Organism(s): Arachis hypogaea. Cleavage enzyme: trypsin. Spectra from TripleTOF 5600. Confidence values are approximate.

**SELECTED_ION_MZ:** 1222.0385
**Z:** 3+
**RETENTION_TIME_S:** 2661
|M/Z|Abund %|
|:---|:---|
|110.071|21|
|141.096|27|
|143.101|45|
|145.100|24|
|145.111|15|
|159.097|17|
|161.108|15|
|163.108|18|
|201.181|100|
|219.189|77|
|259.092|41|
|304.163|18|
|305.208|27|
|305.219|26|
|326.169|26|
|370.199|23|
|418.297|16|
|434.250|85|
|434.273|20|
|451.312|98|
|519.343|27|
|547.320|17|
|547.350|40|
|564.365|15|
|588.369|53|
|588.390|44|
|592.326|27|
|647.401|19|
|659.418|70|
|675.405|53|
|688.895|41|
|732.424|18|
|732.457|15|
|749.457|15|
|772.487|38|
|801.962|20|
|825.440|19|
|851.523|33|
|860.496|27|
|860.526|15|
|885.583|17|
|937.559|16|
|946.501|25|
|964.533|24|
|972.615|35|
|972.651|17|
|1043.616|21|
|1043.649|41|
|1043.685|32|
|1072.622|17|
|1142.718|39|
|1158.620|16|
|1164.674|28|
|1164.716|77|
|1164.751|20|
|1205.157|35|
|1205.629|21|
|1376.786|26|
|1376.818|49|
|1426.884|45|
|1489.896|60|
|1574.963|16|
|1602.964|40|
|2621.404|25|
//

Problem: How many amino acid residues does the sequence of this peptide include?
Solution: Residue count: 26.

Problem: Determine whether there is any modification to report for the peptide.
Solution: Yes, it has an iTRAQ 8-plex tag on the N-terminus, an iTRAQ 8-plex tag on K5 and an iTRAQ 8-plex tag on K26.

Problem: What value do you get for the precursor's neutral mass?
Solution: A neutral mass of 3663.094 Da follows from (m/z − 1.00728) × 3.

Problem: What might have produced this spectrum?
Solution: (+304.21)-ELQGK(+304.21)PDLIVGNYSDGNIVASLLAHK(+304.21)
Confidence in the match: 0.99
Alternative assignments: none

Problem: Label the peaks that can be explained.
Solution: 110.071 [imm H]; 326.169 [internal PDL]; 434.250 [b1]; 451.312 [y1]; 519.343 [a2]; 547.350 [b2]; 588.369 [y2]; 647.401 [a3]; 659.418 [y3]; 675.405 [b3]; 688.895 [b7 2+]; 732.424 [b4]; 772.487 [y4]; 851.523 [b10 2+]; 885.583 [y5]; 972.615 [y6]; 1043.649 [y7]; 1142.718 [y8]; 1164.716 [b5]; 1205.157 [b17 2+]; 1376.786 [b7]; 1426.884 [y11]; 1489.896 [b8]; 1574.963 [a9]; 1602.964 [b9]; 2621.404 [b19]

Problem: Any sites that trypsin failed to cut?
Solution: There are none.

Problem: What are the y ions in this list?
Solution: y1, y2, y3, y4, y5, y6, y7, y8 and y11.